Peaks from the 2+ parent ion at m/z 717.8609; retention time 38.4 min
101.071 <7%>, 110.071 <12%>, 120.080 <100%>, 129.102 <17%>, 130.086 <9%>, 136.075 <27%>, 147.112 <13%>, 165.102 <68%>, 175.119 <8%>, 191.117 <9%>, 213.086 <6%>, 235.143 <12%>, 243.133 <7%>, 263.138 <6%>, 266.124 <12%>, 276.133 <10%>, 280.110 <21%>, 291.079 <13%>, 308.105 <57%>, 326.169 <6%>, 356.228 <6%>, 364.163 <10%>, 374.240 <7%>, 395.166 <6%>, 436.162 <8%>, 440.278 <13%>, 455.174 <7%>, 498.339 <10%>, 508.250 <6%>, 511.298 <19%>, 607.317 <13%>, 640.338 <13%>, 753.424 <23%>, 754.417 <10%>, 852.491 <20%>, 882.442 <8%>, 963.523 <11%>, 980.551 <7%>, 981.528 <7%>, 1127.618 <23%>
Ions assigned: 147.112 y1, 374.240 y3, 511.298 y4, 640.338 y5, 753.424 y6, 852.491 y7, 980.551 y8, 1127.618 y9, 308.105 b2, 455.174 b3, 129.102 y1-H2O, 130.086 y1-NH3, 356.228 y3-H2O, 963.523 y8-NH3, 280.110 a2, 243.133 LE internal, 266.124 HQ internal, 276.133 FQ internal, 395.166 EHQ internal, 436.162 C[+57.0215]FQ internal, 508.250 LEHQ internal, 101.071 imm(Q), 110.071 imm(H), 120.080 imm(F)
Plausible peptides: {"FC[+57.0215]FQVLEHQVK": "99%"}
PTMs: carbamidomethylation on C2 | Theoretical neutral mass: 1433.7126 Da | Error: -3.7 ppm | Share of listed intensity explained: 65% | Species: Homo sapiens | Measured neutral mass: 1433.707 Da

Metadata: The material is from Homo sapiens. The sample: run type: fraction series; strain: HCCLM3; material: cells; health: hepatocellular carcinoma; method: Q Exactive, data-dependent LC-MS/MS. Fragmentation by HCD.